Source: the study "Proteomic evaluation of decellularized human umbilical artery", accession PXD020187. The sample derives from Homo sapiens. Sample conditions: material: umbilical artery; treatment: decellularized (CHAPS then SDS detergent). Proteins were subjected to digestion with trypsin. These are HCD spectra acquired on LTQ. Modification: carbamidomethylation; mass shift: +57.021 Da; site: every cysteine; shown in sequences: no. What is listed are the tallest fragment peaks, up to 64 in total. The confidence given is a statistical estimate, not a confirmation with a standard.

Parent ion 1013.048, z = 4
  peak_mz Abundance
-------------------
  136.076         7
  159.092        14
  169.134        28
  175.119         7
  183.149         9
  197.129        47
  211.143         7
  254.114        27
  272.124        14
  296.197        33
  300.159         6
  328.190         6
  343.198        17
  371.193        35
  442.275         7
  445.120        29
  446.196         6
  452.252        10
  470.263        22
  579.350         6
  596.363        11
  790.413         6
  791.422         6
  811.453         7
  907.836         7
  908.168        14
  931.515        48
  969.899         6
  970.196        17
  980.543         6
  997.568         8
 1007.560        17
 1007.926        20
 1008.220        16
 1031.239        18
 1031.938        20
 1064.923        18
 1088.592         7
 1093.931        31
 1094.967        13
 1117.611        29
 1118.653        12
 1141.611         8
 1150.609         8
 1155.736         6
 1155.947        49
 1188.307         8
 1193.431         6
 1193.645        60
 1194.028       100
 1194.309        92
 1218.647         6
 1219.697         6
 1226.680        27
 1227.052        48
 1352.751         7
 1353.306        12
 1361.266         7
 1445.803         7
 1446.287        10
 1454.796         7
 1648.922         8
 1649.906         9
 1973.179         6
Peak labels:
m/z 175.119: y1
m/z 596.363: y5
m/z 1361.266: y24(2+)
m/z 907.836: y24(3+)
m/z 931.515: y25(3+)
m/z 1007.560: y27(3+)
m/z 1031.239: y28(3+)
m/z 1064.923: y29(3+)
m/z 1093.931: y30(3+)
m/z 1117.611: y31(3+)
m/z 1155.947: y32(3+)
m/z 1193.645: y33(3+)
m/z 1226.680: y34(3+)
m/z 272.124: b3
m/z 371.193: b4
m/z 470.263: b5
m/z 1141.611: b12
m/z 579.350: y5-NH3
m/z 1352.751: y24-NH3(2+)
m/z 1445.803: y26-NH3(2+)
m/z 254.114: b3-H2O
m/z 452.252: b5-H2O
m/z 343.198: a4
m/z 442.275: a5
m/z 169.134: int PV-CO
m/z 197.129: int PV
m/z 296.197: int PVV
m/z 300.159: int IDA
m/z 328.190: int VID
m/z 159.092: imm(W)
m/z 908.168: y24(3+) 13C
m/z 1446.287: y26-NH3(2+) 13C
Best hit: SSPVVIDASTAIDAPSNLRFLATTPNSLLVSWQPPRAR as its M+1 isotope (80%) or SSPVVIDASTAIDAPSNLRFLATTPN[+0.9840]SLLVSWQPPRAR (5%) or something else (15%)
Source protein: Fibronectin (FN1, P02751) | Protein's organism: Homo sapiens | Neutral mass: 4048.163 Da (M+1 peak)